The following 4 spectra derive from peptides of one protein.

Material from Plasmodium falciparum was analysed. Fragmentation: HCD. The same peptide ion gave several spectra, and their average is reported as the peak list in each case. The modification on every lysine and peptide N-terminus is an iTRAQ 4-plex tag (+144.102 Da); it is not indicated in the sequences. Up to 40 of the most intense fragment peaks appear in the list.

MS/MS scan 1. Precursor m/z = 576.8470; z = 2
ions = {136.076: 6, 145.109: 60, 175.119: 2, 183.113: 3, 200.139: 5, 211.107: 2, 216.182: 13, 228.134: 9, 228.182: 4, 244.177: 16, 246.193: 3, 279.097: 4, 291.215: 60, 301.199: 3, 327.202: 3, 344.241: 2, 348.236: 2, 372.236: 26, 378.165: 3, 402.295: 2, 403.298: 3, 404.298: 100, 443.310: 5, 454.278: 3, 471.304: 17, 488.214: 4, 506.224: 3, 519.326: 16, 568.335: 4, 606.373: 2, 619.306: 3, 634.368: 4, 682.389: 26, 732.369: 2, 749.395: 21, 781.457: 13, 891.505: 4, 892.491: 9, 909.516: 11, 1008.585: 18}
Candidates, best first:
  VQVYDIK [99%]
Assigned peaks: 291.215 = y1 +K, 404.298 = y2 +I, 519.326 = y3 +D, 682.389 = y4 +Y, 781.457 = y5 +V, 909.516 = y6 +Q, 244.177 = b1 +V, 372.236 = b2 +Q, 471.304 = b3 +V, 634.368 = b4 +Y, 749.395 = b5 +D, 891.505 = y6-18, 892.491 = y6-17, 454.278 = b3-17, 732.369 = b5-17, 216.182 = a1, 344.241 = a2, 443.310 = a3, 606.373 = a4, 568.335 = precursor-17^2+, 200.139 = internal-QV-28, 228.134 = internal-QV, 279.097 = internal-YD, 378.165 = internal-VYD, 506.224 = internal-QVYD, 136.076 = immonium Y, 145.109 = tag ion

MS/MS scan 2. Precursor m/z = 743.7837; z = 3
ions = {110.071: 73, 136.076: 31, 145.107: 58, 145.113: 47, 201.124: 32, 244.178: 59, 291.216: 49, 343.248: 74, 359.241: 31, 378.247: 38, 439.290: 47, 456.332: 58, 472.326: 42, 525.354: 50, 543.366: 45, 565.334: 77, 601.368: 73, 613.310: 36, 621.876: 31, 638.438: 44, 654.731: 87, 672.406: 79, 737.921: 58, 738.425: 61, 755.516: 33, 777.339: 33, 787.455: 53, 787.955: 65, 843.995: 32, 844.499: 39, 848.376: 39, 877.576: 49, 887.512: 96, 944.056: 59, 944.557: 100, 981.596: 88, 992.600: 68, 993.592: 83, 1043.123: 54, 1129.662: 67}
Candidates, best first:
  VVLSLVTMLHDNKLSK [99%]
Assigned peaks: 291.216 = y1 +K, 378.247 = y2 +S, 877.576 = y5 +NKL, 439.290 = y5^2+, 992.600 = y6 +D, 1129.662 = y7 +H, 565.334 = y7^2+, 621.876 = y8^2+ +L, 737.921 = y10^2+ +TM, 787.455 = y11^2+ +V, 843.995 = y12^2+ +L, 887.512 = y13^2+ +S, 944.056 = y14^2+ +L, 993.592 = y15^2+ +V, 244.178 = b1 +V, 343.248 = b2 +V, 456.332 = b3 +L, 543.366 = b4 +S, 755.516 = b6 +LV, 525.354 = b4-18, 638.438 = b5-18, 201.124 = internal-LS, 110.071 = immonium H, 145.107 = tag ion, 738.425 = y10^2+ iso1, 787.955 = y11^2+ iso1, 844.499 = y12^2+ iso1, 944.557 = y14^2+ iso1

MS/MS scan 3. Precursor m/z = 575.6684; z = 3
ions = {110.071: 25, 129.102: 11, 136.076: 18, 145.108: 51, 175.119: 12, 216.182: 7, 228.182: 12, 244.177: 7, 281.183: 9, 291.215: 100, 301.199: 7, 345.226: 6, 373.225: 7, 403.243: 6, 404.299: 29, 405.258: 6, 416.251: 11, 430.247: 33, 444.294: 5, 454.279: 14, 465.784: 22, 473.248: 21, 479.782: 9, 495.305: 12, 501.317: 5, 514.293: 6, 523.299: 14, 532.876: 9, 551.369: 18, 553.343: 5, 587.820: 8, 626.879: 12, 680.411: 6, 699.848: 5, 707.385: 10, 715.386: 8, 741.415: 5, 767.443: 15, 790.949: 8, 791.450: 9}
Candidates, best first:
  VNDKNVSEFLK [99%]
Assigned peaks: 291.215 = y1 +K, 404.299 = y2 +L, 551.369 = y3 +F, 680.411 = y4 +E, 767.443 = y5 +S, 626.879 = y8^2+ +KNV, 741.415 = y10^2+ +ND, 244.177 = b1 +V, 473.248 = b3 +ND, 373.225 = b4^2+ +K, 430.247 = b5^2+ +N, 479.782 = b6^2+ +V, 523.299 = b7^2+ +S, 587.820 = b8^2+ +E, 514.293 = b7-18^2+, 216.182 = a1, 145.108 = tag ion

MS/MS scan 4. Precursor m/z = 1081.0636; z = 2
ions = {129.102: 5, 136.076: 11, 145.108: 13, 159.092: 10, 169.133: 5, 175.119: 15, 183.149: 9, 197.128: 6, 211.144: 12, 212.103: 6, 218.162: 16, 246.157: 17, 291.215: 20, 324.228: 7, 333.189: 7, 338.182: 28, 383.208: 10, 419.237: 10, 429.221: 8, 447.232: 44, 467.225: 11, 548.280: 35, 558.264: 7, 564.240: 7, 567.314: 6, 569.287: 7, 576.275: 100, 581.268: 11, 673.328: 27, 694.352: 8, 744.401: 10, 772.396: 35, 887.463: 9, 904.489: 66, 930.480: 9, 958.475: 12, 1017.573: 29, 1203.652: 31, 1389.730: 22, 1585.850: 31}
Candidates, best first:
  TSNEPVWWLPIINEYR [99%]
Assigned peaks: 175.119 = y1 +R, 338.182 = y2 +Y, 467.225 = y3 +E, 581.268 = y4 +N, 694.352 = y5 +I, 904.489 = y7 +PI, 1017.573 = y8 +L, 1203.652 = y9 +W, 1389.730 = y10 +W, 1585.850 = y12 +PV, 246.157 = b1 +T, 333.189 = b2 +S, 447.232 = b3 +N, 576.275 = b4 +E, 673.328 = b5 +P, 772.396 = b6 +V, 958.475 = b7 +W, 564.240 = y4-17, 887.463 = y7-17, 429.221 = b3-18, 558.264 = b4-18, 218.162 = a1, 419.237 = a3, 548.280 = a4, 744.401 = a6, 930.480 = a7, 169.133 = internal-PV-28, 183.149 = internal-LP-28, 197.128 = internal-PV, 211.144 = internal-LP, 324.228 = internal-LPI, 383.208 = internal-PVW, 567.314 = internal-PIINE, 569.287 = internal-PVWW, 136.076 = immonium Y, 159.092 = immonium W, 145.108 = tag ion

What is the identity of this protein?
Leucine aminopeptidase (LAP, Q8IL11).

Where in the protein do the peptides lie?
VQVYDIK (112-118), VNDKNVSEFLK (148-158), VVLSLVTMLHDNKLSK (206-221), TSNEPVWWLPIINEYR (519-534).

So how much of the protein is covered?
They account for 50 of the protein's 605 residues (8%).